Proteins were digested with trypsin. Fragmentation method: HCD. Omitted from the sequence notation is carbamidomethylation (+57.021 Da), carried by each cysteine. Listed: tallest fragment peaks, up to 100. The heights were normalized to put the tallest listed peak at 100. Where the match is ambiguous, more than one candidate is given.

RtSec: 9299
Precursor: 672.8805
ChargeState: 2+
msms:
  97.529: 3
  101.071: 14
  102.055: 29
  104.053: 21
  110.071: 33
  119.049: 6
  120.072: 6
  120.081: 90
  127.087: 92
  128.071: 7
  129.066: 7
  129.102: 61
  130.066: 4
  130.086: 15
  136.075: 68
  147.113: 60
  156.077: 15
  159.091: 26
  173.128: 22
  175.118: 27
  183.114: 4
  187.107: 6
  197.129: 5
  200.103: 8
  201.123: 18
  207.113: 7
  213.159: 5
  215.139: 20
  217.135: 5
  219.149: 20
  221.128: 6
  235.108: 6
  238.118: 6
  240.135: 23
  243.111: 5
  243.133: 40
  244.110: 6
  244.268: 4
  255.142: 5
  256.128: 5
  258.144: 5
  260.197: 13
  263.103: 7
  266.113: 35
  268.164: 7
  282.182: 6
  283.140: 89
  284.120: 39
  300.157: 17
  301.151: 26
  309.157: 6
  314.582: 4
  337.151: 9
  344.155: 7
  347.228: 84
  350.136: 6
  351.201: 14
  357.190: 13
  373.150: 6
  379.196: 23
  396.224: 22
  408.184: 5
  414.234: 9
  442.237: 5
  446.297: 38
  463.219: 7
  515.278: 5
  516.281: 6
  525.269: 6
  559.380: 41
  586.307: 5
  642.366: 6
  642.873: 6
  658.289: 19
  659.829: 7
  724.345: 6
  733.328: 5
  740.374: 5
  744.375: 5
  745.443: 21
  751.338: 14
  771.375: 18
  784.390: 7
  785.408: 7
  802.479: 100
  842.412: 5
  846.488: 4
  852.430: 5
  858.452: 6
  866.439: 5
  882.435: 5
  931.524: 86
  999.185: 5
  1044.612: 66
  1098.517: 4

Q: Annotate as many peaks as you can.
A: imm E 102.055 | y1-H2O 129.102 | y1-NH3 130.086 | y1 147.113 | imm W 159.091 | int. SI-CO 173.128 | int. SI-H2O 183.114 | int. VS 187.107 | int. SI 201.123 | int. LV 213.159 | int. LE-CO 215.139 | int. LE 243.133 | int. GW 244.110 | y2 260.197 | b2-H2O 283.140 | b2-NH3 284.120 | int. LEG 300.157 | b2 301.151 | y3 347.228 | int. GWL 357.190 | int. EGW 373.150 | b3-H2O 396.224 | b3 414.234 | y4 446.297 | b4-H2O 525.269 | y5 559.380 | y7 802.479 | b7-NH3 882.435 | y8 931.524 | y9 1044.612

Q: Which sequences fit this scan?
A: (+43.01)-EKLEGWLVSIK - high, 99%

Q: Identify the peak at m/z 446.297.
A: The peak at m/z 446.297 is the ion y4, which here means the last 4 residues (VSIK), charge 1+.

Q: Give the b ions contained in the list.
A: b2 and b3.